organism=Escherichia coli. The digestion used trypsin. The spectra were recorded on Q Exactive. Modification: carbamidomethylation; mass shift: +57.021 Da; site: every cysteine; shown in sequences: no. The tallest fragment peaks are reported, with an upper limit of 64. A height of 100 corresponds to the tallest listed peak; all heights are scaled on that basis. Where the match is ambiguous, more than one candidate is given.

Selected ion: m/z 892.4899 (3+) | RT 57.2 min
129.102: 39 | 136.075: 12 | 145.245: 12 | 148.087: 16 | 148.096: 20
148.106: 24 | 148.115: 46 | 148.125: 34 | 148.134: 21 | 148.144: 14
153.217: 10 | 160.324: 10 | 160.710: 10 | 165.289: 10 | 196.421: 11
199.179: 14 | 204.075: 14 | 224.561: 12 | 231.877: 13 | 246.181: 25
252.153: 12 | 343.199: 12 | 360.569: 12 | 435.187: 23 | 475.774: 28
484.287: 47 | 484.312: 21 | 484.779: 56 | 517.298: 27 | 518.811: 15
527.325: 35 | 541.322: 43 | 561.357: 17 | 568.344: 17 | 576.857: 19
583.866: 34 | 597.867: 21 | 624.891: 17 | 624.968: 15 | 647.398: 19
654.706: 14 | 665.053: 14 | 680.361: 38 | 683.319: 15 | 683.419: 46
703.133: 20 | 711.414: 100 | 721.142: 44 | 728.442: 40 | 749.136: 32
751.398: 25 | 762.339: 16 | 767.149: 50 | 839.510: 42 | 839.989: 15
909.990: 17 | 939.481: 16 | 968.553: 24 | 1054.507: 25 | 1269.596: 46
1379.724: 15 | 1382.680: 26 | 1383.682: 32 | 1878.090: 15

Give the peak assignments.
129.102  y1-H2O+
136.075  Imm-Y
246.181  y2+
343.199  y3-H2O+
435.187  int YGVD
475.774  b9-H2O++
484.287  b4+
484.312  int KEIL
484.779  b9++
517.298  y5+
541.322  b10++
597.867  b11++
647.398  b12++
680.361  y6+
683.419  a7+
711.414  b7+
751.398  y7+
839.510  b8+
939.481  y9+
968.553  b9+
1054.507  y10+
1269.596  y12+
1382.680  y13+
1383.682  y13+ 13C

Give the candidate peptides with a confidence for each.
RLVDAGVKEILVISQDTSAYGVDVK
Confidence in the match: 0.99

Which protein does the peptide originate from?
Ribosomal protein uS12 methylthiotransferase RimO (rimO, P0AEI5), residues 180 to 204.

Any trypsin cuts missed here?
The sequence shows 2: after R1 and K8.